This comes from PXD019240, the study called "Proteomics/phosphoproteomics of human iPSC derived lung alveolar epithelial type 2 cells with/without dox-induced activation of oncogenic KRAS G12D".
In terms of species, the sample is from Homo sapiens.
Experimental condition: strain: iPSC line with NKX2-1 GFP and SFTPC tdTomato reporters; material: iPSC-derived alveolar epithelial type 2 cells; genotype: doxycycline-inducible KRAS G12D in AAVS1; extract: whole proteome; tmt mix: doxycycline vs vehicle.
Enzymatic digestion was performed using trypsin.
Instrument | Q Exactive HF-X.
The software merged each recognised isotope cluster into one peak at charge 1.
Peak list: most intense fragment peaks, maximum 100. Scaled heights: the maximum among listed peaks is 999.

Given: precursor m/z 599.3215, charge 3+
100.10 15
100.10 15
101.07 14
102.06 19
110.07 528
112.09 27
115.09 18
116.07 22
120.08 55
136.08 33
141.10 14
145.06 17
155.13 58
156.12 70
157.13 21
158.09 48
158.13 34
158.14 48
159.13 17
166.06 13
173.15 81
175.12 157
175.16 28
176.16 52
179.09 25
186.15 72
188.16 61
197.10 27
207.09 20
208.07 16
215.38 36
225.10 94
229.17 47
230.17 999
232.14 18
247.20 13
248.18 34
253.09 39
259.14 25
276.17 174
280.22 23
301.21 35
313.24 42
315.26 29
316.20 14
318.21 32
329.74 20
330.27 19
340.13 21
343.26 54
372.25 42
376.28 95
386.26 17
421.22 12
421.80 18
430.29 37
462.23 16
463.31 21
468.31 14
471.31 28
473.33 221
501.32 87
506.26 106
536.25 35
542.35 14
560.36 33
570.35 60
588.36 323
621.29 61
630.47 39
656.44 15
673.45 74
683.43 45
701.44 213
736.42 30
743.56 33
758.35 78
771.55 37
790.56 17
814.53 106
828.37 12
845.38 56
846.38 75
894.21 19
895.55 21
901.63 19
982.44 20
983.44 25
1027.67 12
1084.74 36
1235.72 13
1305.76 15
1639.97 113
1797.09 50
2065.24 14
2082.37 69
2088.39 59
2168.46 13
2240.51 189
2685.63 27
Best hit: (tmt)-LSASLLHSHDTETR
P(correct): 99%
Mods: a TMT 6/10/11-plex tag on the N-terminus; Molecular formula: C73[13C]4H127N22[15N]O26; Monoisotopic mass: 1794.9427 Da; Share of listed intensity explained: 59%; Protein: Guanine nucleotide-exchange factor SEC12 (PREB, Q9HCU5); Protein's organism: Homo sapiens; Observed mass: 1794.943 Da; Order taken from the database: T11-E12
Labelled peaks: 230.17 is whole tag; 110.07 is imm H; 588.36 is b4; 473.33 is a3; 701.44 is b5; 276.17 is y2; 175.12 is y1; 814.53 is b6; 506.26 is y4; 501.32 is b3; 758.35 is y6; 673.45 is a5; 621.29 is y5; 570.35 is b4-H2O; 845.38 is y7; 343.26 is b1; 158.09 is y1-NH3; 683.43 is b5-H2O; 430.29 is b2; 560.36 is a4; 315.26 is a1; 112.09 is imm R-NH3; 983.44 is y8 M+1; 259.14 is y2-NH3; 340.13 is int. SHD; 982.44 is y8; 102.06 is imm E